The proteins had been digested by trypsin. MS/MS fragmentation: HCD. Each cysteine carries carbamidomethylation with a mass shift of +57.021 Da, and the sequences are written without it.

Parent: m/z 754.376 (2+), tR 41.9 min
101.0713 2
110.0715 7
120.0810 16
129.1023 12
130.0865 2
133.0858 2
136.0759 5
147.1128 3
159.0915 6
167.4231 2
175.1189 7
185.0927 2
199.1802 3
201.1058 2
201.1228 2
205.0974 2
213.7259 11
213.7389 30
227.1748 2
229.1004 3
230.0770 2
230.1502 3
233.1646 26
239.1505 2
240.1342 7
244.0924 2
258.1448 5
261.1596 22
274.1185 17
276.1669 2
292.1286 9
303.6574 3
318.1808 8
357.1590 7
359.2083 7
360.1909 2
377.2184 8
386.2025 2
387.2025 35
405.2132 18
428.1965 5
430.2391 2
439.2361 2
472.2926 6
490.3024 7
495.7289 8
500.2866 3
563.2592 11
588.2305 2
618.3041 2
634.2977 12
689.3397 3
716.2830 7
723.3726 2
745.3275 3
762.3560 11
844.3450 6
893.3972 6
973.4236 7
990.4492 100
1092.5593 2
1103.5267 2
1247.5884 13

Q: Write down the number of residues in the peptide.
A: 13 residues.

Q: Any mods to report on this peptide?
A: None.

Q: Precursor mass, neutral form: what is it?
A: Take the m/z, subtract 1.00728, multiply what remains by 2, and you get 1506.737 Da.

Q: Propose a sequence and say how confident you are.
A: IFGSIPMQACQQK (99%)

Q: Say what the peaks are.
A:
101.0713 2 Q immonium
110.0715 7 n/a
120.0810 16 F immonium
129.1023 12 y1-H2O
130.0865 2 y1-NH3
133.0858 2 n/a
136.0759 5 n/a
147.1128 3 y1
159.0915 6 n/a
167.4231 2 n/a
175.1189 7 n/a
185.0927 2 n/a
199.1802 3 n/a
201.1058 2 PM-CO internal
201.1228 2 SI internal
205.0974 2 FG internal
213.7259 11 n/a
213.7389 30 n/a
227.1748 2 n/a
229.1004 3 PM internal
230.0770 2 n/a
230.1502 3 n/a
233.1646 26 a2
239.1505 2 n/a
240.1342 7 n/a
244.0924 2 n/a
258.1448 5 y2-NH3
261.1596 22 b2
274.1185 17 FGS-H2O internal
276.1669 2 n/a
292.1286 9 FGS internal
303.6574 3 n/a
318.1808 8 b3
357.1590 7 PMQ internal
359.2083 7 n/a
360.1909 2 n/a
377.2184 8 a4
386.2025 2 y3-NH3
387.2025 35 b4-H2O
405.2132 18 b4
428.1965 5 PMQA internal
430.2391 2 n/a
439.2361 2 n/a
472.2926 6 n/a
490.3024 7 n/a
495.7289 8 y8^2+
500.2866 3 b5-H2O
563.2592 11 y4
588.2305 2 PMQAC internal
618.3041 2 n/a
634.2977 12 y5
689.3397 3 n/a
716.2830 7 PMQACQ internal
723.3726 2 n/a
745.3275 3 y6-NH3
762.3560 11 y6
844.3450 6 n/a
893.3972 6 y7
973.4236 7 y8-NH3
990.4492 100 y8
1092.5593 2 n/a
1103.5267 2 y9
1247.5884 13 y11